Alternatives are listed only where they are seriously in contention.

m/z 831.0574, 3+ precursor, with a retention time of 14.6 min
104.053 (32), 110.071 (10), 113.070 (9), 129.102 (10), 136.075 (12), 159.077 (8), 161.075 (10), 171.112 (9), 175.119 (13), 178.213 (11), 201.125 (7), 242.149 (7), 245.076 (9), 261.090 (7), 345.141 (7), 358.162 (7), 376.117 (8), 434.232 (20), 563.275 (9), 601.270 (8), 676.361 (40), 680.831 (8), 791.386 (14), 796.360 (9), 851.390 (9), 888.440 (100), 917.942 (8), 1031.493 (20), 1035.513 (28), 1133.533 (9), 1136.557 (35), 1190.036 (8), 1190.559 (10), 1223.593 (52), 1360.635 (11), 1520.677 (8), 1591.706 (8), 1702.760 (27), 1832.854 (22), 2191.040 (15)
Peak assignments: imm(M) = 104.05; imm(H) = 110.07; b2 = 171.11; y1 = 175.12; int. LQ = 242.15; int. ED = 245.08; int. ME = 261.09; int. EDL = 358.16; int. MED = 376.12; y4 = 434.23; y5 = 563.28; y6 = 676.36; y12++ = 680.83; y7 = 791.39; y14++ = 796.36; y15-H2O++ = 851.39; y8 = 888.44; y9 = 1035.51; y10 = 1136.56; y11 = 1223.59; y12 = 1360.64; y13 = 1520.68; y14 = 1591.71; y16 = 1832.85
First choice: LGMEDLLQAC(+57.02)HSTFPDLESTAR
Posterior probability: 0.99
Calculated monoisotopic mass: 2490.1519 Da
Matched intensity: 72%

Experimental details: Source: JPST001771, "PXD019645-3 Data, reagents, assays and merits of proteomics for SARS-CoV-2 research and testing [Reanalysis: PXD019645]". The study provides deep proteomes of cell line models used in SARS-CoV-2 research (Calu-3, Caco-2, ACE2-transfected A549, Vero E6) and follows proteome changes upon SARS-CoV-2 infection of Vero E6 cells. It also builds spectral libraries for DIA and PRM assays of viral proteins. Sample conditions: material: cells. Enzyme used for proteolysis: trypsin. MS used: Orbitrap Fusion Lumos.